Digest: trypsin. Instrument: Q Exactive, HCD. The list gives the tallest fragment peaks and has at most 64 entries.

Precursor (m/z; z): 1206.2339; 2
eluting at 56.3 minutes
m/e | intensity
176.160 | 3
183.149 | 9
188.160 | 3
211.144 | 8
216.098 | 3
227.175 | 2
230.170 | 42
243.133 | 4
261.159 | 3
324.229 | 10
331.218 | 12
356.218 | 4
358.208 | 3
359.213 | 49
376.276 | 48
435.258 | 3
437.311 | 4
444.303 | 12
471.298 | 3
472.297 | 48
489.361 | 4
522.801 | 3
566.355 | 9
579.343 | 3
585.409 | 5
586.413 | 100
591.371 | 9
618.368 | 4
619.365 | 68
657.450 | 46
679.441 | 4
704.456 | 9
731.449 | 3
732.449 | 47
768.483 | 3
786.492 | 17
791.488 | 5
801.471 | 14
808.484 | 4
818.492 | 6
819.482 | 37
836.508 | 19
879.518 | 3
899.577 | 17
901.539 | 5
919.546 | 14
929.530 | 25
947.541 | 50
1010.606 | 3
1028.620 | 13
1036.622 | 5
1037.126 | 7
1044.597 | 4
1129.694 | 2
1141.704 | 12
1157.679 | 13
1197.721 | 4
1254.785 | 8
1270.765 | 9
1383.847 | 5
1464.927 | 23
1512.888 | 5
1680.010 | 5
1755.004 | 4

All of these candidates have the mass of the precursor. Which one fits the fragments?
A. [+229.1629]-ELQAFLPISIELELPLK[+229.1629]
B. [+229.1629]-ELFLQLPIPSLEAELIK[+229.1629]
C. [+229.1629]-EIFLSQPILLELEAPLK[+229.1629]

Choice C ([+229.1629]-EIFLSQPILLELEAPLK[+229.1629]).

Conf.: 99%
Identified fragments:
183.15: internal PI-28
211.14: internal PI
216.10: internal SQ
227.18: internal IL
230.17: intact tag
243.13: internal LE
261.16: internal IF
324.23: internal PIL
331.22: a1
356.22: internal LLE
359.21: b1
376.28: y1
437.31: internal PILL
444.30: a2
472.30: b2
489.36: y2
566.36: internal PILLE
586.41: y3
591.37: a3
619.37: b3
657.45: y4
679.44: internal PILLEL
704.46: a4
732.45: b4
768.48: y5-18
786.49: y5
791.49: a5
801.47: b5-18
819.48: b5
899.58: y6
919.55: a6
929.53: b6-18
947.54: b6
1010.61: y7-18
1028.62: y7
1044.60: b7
1141.70: y8
1157.68: b8
1197.72: precursor-17^2+
1254.79: y9
1270.77: b9
1383.85: b10
1464.93: y11
1512.89: b11
1680.01: y13
1755.00: b13